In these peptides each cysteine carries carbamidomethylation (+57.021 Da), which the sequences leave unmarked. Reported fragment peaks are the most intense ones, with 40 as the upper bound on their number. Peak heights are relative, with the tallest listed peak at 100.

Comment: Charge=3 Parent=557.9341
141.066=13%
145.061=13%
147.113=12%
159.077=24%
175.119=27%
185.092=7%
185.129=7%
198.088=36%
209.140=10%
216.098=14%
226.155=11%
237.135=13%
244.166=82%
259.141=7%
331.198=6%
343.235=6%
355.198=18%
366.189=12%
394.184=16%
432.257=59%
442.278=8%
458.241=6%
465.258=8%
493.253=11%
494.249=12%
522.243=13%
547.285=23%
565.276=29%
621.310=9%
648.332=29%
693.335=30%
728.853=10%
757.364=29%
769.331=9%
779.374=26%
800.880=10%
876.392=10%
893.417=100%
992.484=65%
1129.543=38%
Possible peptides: no peptide assigned

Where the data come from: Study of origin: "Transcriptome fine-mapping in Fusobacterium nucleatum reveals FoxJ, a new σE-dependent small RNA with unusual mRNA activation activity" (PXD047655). Sample: Fusobacterium nucleatum subsp. nucleatum ATCC 23726. Experimental condition: strain: ATCC 23726; material: cells; genome: NZ_CP028109.1. The proteins underwent trypsin digestion. These are HCD spectra acquired on Orbitrap Fusion.